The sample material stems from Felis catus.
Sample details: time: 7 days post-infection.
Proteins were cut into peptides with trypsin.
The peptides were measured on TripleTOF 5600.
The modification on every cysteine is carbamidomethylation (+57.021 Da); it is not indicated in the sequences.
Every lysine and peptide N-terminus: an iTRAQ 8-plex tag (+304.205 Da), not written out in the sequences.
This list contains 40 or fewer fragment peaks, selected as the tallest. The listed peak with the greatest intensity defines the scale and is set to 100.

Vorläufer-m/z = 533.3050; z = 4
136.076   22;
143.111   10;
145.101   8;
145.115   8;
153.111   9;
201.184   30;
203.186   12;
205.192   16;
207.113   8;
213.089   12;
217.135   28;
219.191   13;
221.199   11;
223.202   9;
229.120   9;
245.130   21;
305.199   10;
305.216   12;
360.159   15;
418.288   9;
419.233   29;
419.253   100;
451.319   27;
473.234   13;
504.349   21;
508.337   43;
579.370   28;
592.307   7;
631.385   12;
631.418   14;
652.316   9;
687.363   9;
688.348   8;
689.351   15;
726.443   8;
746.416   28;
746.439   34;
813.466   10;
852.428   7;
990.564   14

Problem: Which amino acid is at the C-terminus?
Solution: Lysine [K].

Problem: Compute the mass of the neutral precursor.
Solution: 2129.191 Da; that is (m/z − 1.00728) times 4.

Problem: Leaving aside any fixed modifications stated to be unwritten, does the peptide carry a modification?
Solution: No, none.

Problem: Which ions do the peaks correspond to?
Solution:
451.319: y1 +K
508.337: y2 +G
579.370: y3 +A
726.443: y4 +F
813.466: y5 +S
419.253: b1 +N
631.418: b3 +LV
746.439: b4 +D
990.564: b6 +PF
504.349: a2
217.135: internal PF-CO
245.130: internal PF

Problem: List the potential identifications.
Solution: NLVDPFVEVSFAGK, 99%

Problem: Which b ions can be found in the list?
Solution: b1, b3, b4 and b6.

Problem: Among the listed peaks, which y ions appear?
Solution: y1, y2, y3, y4 and y5.

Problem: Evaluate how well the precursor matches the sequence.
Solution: Theory gives m/z 533.3068; the error is then -3.4 ppm.